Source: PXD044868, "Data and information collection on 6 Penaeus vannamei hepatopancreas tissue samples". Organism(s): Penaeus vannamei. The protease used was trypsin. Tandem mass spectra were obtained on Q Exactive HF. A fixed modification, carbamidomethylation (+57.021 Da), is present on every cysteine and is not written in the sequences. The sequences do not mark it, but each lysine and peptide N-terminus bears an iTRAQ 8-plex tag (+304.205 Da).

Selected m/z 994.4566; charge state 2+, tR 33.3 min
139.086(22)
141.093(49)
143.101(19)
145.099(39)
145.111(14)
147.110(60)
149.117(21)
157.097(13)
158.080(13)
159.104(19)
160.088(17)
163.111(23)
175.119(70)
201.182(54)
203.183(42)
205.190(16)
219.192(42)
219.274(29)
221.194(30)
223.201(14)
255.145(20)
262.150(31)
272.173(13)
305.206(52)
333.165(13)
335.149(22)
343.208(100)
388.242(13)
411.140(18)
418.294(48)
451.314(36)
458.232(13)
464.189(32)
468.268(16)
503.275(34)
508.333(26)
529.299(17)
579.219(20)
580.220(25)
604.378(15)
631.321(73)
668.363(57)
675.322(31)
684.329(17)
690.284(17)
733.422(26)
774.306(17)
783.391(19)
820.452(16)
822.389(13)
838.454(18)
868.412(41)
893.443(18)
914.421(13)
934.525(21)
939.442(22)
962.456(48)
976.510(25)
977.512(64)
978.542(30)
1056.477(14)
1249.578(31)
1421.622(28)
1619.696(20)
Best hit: M[Oxidation]DGDFYAPSPEDAPR (confidence 99%)
Modifications: oxidation on M1
Calculated monoisotopic mass: 1986.8936 Da
Precursor error: +2.5 ppm
Explained intensity: 26%
Backbone bonds with an ion: 9 of 14
Order taken from the database: M1-D2, G3-D4, F5-Y6, P8-S9, P10-E11
Interpreted peaks: 175.12 is y1; 255.15 is y2-NH3; 272.17 is y2; 343.21 is y3; 458.23 is y4; 503.28 is b2-CH4SO; 675.32 is b4-CH4SO; 684.33 is y6; 822.39 is b5-CH4SO; 868.41 is y8; 939.44 is y9; 962.46 is precursor-CH4SO++; 1249.58 is y11; 1421.62 is y13